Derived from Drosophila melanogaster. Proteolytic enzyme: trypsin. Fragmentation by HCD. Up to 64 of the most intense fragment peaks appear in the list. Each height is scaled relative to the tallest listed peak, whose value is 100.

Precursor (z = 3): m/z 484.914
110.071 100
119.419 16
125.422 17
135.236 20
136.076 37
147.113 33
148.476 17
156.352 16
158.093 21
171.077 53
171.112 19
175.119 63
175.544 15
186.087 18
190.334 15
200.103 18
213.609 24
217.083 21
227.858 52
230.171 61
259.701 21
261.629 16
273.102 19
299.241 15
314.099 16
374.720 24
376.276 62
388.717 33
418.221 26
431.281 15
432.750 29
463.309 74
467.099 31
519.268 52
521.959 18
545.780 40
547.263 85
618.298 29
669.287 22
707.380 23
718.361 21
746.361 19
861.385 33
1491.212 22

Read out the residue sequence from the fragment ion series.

The neutral mass calculated from the precursor m/z 484.914 and charge 3+ is 1451.720 Da.

y series (read from the C-terminus; start 19.018, water plus a proton):
y1 376.276: +357.258 = K(+229.16)
y2 463.309: +87.033 = S
y4 707.380: +244.071 = a gap consistent with D + E, or M(+15.99) + P
MH+ minus the last y ion: 745.35 = a gap that this step does not resolve

The b ladder begins at 1.007 (a proton) and is read from the N-terminus:
b 418.221: +417.214 = a gap that this step does not resolve
b 547.263: +129.042 = E
b 618.298: +71.035 = A
b 746.361: +128.063 = Q
b 861.385: +115.024 = D
The whole peptide (MH+ - H2O) lies 573.33 above the last b ion, matching a gap that this step does not resolve

From b 861.385, y 463.309 and the neutral mass: 129.04 = E

Result: <417.214>EAQDESK[TMT6plex], incomplete where a mass is shown.

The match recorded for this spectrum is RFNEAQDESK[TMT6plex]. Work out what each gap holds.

- RFN: calculated 417.212, observed 417.214
The whole peptide comes to 1451.721 Da, against 1451.720 measured.

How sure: very high, 99%
Ions assigned: 547.263 b4; 463.309 y2; 376.276 y1; 230.171 intact tag; 519.268 a4; 861.385 b7; 618.298 b5; 418.221 b3; 707.380 y4; 718.361 a6; 746.361 b6